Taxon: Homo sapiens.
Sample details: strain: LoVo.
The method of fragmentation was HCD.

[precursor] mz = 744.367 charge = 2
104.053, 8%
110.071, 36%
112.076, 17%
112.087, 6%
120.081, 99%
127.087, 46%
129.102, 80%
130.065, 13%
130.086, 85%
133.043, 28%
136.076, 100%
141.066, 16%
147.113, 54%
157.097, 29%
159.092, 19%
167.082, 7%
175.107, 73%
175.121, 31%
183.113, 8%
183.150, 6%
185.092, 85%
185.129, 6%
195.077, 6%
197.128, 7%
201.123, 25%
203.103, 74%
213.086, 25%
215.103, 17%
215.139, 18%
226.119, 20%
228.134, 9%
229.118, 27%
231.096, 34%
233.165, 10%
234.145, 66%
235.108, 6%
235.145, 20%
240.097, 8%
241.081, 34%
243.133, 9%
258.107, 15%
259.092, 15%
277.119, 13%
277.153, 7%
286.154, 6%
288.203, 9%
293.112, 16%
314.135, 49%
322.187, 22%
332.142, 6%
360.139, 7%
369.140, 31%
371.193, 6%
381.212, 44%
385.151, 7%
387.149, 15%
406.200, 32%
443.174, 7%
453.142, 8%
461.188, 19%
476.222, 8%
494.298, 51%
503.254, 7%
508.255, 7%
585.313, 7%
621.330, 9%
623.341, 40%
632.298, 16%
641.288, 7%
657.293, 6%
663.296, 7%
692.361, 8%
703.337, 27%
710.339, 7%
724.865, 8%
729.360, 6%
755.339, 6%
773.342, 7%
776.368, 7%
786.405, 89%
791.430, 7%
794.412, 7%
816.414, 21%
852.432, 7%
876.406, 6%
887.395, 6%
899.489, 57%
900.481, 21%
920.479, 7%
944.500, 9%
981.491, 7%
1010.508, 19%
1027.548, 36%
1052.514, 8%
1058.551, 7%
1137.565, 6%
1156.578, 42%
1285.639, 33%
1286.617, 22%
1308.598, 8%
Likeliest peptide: TTEEQIYELFSK
Confidence: 0.99
Modifications: none
Theoretical neutral mass: 1486.7191 Da
Intensity explained: 65%
Cleavages seen: 10 of 11
Protein: Nuclear cap-binding protein subunit 2 (NCBP2, P52298)
Protein's organism: Homo sapiens
Order taken from the database: none
Fragment ions: 136.076 immonium Y, 120.081 immonium F, 786.405 y6, 130.086 y1-NH3, 185.092 b2-H2O, 129.102 y1-H2O, 203.103 b2, 175.107 a2, 234.145 y2, 899.489 y7, 147.113 y1, 494.298 y4, 314.135 b3-H2O, 381.212 y3, 1156.578 y9, 623.341 y5, 1027.548 y8, 231.096 internal-TE, 241.081 internal-EE-H2O, 1285.639 y10, 406.200 internal-IYE, 369.140 internal-EEQ-H2O, 213.086 internal-TE-H2O, 461.188 b4, 215.139 internal-EL-CO, 293.112 internal-YE, 259.092 internal-EE, 258.107 internal-EQ, 387.149 internal-EEQ, 243.133 internal-EL, 240.097 internal-EQ-H2O, 277.153 internal-IY, 360.139 internal-TEE, 443.174 b4-H2O, 235.108 internal-FS, 371.193 internal-EQI, 332.142 b3